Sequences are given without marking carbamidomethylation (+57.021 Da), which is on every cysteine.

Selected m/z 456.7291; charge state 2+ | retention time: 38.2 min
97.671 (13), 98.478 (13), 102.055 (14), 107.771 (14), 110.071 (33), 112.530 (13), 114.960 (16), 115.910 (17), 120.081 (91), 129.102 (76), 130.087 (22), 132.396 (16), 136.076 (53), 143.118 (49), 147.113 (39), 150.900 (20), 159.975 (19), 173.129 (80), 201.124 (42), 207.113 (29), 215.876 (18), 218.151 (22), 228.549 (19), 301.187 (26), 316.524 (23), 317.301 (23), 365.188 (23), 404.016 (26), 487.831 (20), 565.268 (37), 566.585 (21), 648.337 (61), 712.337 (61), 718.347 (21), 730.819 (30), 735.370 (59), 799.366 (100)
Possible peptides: {"ISFAEM[Oxidation]AK": 0.99}
Mods: oxidation on M6
Molecular formula: C40H65N9O13S
Theoretical neutral mass: 911.4423 Da
Share of listed intensity explained: 60%
Cleavages seen: 6 of 7
Observed mass: 911.444 Da
Ion assignments:
97.671 13 unassigned
98.478 13 unassigned
102.055 14 immonium E
107.771 14 unassigned
110.071 33 unassigned
112.530 13 unassigned
114.960 16 unassigned
115.910 17 unassigned
120.081 91 immonium F
129.102 76 y1-H2O
130.087 22 y1-NH3
132.396 16 unassigned
136.076 53 unassigned
143.118 49 unassigned
147.113 39 y1
150.900 20 unassigned
159.975 19 unassigned
173.129 80 a2
201.124 42 b2
207.113 29 unassigned
215.876 18 unassigned
218.151 22 y2
228.549 19 unassigned
301.187 26 y3-CH4SO
316.524 23 unassigned
317.301 23 unassigned
365.188 23 y3
404.016 26 unassigned
487.831 20 unassigned
565.268 37 y5
566.585 21 unassigned
648.337 61 y6-CH4SO
712.337 61 y6
718.347 21 unassigned
730.819 30 unassigned
735.370 59 y7-CH4SO
799.366 100 y7

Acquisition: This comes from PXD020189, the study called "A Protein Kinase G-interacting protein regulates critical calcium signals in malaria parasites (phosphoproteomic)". The sample derives from Plasmodium berghei ANKA. The sample: strain: ANKA. Protein digestion was performed with trypsin. Recorded on Orbitrap Fusion Lumos.